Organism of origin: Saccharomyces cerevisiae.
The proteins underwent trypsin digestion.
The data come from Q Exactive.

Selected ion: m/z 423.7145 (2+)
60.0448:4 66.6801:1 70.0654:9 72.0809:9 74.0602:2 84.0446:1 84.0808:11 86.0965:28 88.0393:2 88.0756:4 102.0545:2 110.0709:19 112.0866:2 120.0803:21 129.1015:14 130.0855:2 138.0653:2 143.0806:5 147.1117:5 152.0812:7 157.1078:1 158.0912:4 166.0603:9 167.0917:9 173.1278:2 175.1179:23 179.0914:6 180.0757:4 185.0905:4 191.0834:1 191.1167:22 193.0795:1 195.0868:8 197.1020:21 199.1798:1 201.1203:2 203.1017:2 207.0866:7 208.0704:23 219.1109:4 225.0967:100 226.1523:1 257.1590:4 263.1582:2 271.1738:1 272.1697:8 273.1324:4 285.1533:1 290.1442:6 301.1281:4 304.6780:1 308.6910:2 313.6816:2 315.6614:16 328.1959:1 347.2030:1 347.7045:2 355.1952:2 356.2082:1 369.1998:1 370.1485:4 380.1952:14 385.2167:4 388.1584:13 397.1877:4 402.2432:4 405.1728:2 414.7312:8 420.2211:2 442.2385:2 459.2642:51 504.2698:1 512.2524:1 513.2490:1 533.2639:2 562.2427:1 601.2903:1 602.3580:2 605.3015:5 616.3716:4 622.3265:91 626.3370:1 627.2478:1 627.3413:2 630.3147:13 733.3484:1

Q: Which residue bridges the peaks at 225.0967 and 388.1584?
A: Taking the difference yields 163.0617, in agreement with tyrosine (Y), residue mass 163.0633.

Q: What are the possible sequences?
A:
1. SHYGGGLR [99%]

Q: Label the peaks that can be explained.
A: 175.1179 = y_1+, 402.2432 = y_4+, 459.2642 = y_5+, 622.3265 = y_6+, 380.1952 = y_7++, 225.0967 = b_2+, 388.1584 = b_3+, 157.1078 = y_1-H2O+, 158.0912 = y_1-NH3+, 271.1738 = y_2-NH3+, 328.1959 = y_3-NH3+, 385.2167 = y_4-NH3+, 442.2385 = y_5-NH3+, 605.3015 = y_6-NH3+, 207.0866 = b_2-H2O+, 370.1485 = b_3-H2O+, 60.0448 = a_1+, 197.1020 = a_2+, 273.1324 = internal-HY-CO, 285.1533 = internal-GGGL, 301.1281 = internal-HY, 86.0965 = imm. L/I, 110.0709 = imm. H, 112.0866 = imm. R-NH3

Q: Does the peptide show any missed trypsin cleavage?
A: None were missed.

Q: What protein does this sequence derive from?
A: Prolyl 3,4-dihydroxylase TPA1 (TPA1, P40032), residues 183 to 190.